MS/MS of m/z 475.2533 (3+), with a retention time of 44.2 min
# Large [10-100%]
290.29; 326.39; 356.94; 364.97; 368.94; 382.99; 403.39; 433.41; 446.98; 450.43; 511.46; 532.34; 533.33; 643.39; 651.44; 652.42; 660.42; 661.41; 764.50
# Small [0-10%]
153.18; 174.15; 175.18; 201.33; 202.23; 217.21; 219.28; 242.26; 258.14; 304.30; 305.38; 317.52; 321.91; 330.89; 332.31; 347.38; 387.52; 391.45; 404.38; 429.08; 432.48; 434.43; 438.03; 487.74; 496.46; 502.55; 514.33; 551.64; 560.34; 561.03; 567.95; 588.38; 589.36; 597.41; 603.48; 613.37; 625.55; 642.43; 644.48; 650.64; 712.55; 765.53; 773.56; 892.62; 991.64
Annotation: y1 at 175.18, y2 at 290.29, y3 at 403.39, y3²⁺ at 202.23, y4 at 532.34, y5 at 660.42, y5²⁺ at 330.89, y6 at 773.56, y6²⁺ at 387.52, y7 at 991.64, y7²⁺ at 496.46, b1 at 433.41, b2 at 651.44, b2²⁺ at 326.39, b3 at 764.50, b3²⁺ at 382.99, b4 at 892.62, b4²⁺ at 446.98, b5²⁺ at 511.46, b6²⁺ at 567.95, b7²⁺ at 625.55, y4-H2O at 514.33, y5-H2O at 642.43, y5-NH3 at 643.39, y5-H2O²⁺ at 321.91, y3+i at 404.38, b1+i at 434.43, y4+i at 533.33, y5-NH3+i at 644.48, b2+i at 652.42, y5+i at 661.41, b3+i at 765.53
Sequence: (itraq8)-QW(diox)LQEIDR, highly likely
Modifications: an iTRAQ 8-plex tag on the N-terminus and dioxidation on W2 | Formula: C55[13C]7H98N17[15N]O20 | Calculated mass: 1422.7410 Da | Precursor error: -2.1 ppm | Intensity explained: 80% | Cleavages seen: 7 of 7 | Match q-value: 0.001 | Measured neutral mass: 1422.738 Da

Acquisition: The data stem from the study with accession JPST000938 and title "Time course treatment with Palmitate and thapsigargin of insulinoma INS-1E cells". The material is from Rattus rattus. The sample was digested using trypsin. Data were collected with CID fragmentation on LTQ Orbitrap Velos. Expect fragment mass errors of up to 0.5 m/z.